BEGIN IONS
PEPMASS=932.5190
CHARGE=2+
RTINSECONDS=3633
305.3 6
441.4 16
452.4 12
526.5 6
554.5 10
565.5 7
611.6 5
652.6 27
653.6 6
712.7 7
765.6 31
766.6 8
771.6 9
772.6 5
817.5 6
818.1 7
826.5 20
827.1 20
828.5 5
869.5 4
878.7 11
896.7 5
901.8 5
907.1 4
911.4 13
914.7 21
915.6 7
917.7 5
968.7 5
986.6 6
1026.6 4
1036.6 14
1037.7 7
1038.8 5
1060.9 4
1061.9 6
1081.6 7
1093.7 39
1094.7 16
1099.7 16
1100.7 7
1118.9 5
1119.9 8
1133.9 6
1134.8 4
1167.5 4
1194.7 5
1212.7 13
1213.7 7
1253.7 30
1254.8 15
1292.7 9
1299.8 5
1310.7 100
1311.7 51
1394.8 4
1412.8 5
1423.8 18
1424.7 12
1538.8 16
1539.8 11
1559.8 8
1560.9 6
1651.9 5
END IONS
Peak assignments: 305.3: y3 +SAK | 452.4: y4 +F | 565.5: y5 +L | 652.6: y6 +S | 765.6: y7 +L | 878.7: y8 +I | 1036.6: y10 +TG | 1093.7: y11 +G | 1253.7: y12 +C(cam) | 1310.7: y13 +G | 1423.8: y14 +I | 1538.8: y15 +D | 1651.9: y16 +L | 826.5: y16++ | 441.4: b4 | 554.5: b5 +I | 611.6: b6 +G | 771.6: b7 +C(cam) | 828.5: b8 +G | 986.6: b10 +TG | 1099.7: b11 +I | 1212.7: b12 +L | 1299.8: b13 +S | 1412.8: b14 +L | 1559.8: b15 +F | 917.7: y9-H2O | 1292.7: y13-H2O | 817.5: y16-H2O++ | 968.7: b10-H2O | 1081.6: b11-H2O | 1194.7: b12-H2O | 1394.8: b14-H2O | 526.5: a5 | 653.6: y6 isotope | 766.6: y7 isotope | 772.6: b7 isotope | 1037.7: y10 isotope | 1094.7: y11 isotope | 1100.7: b11 isotope | 1213.7: b12 isotope | 1254.8: y12 isotope | 1311.7: y13 isotope | 1424.7: y14 isotope | 1539.8: y15 isotope | 1560.9: b15 isotope
Sequences that fit: {"IVLDIGC(cam)GTGILSLFSAK": 0.99}
Precursor error: +3.2 ppm
Matched intensity: 82%
Backbone bonds with an ion: 13 of 17
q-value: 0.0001
Source protein: Protein arginine N-methyltransferase 1 (PRMT1, A8IEF3)
Location: 65-82
Neutral mass: 1863.023 Da
Order taken from the database: I1-V2, T9-G10, S16-K18

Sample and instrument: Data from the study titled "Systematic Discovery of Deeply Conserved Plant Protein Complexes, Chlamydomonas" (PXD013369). Taxon: Chlamydomonas reinhardtii. Digestion was done with trypsin. These are CID spectra. Fragments were measured at unit resolution, so match them within 0.5 m/z.